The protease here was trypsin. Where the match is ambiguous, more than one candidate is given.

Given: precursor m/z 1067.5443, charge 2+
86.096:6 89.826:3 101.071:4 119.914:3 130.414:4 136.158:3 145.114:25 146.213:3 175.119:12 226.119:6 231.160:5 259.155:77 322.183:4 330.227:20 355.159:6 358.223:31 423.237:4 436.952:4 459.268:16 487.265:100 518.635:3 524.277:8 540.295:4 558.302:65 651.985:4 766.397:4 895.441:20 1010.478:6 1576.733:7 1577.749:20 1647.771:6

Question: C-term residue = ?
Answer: Arginine, R.

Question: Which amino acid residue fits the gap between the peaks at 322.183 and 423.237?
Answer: The separation is 101.054, consistent with threonine (T) at residue mass 101.048.

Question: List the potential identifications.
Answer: [iTRAQ4plex]-NVEAPQEVIDELETTFR - confident

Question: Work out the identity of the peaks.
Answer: imm(L/I) at 86.096; imm(Q) at 101.071; y1 at 175.119; int PQ at 226.119; a1 at 231.160; b1 at 259.155; y2 at 322.183; a2 at 330.227; int PQE at 355.159; b2 at 358.223; y3 at 423.237; a3 at 459.268; b3 at 487.265; y4 at 524.277; b4-18 at 540.295; b4 at 558.302; y6 at 766.397; y7 at 895.441; y8 at 1010.478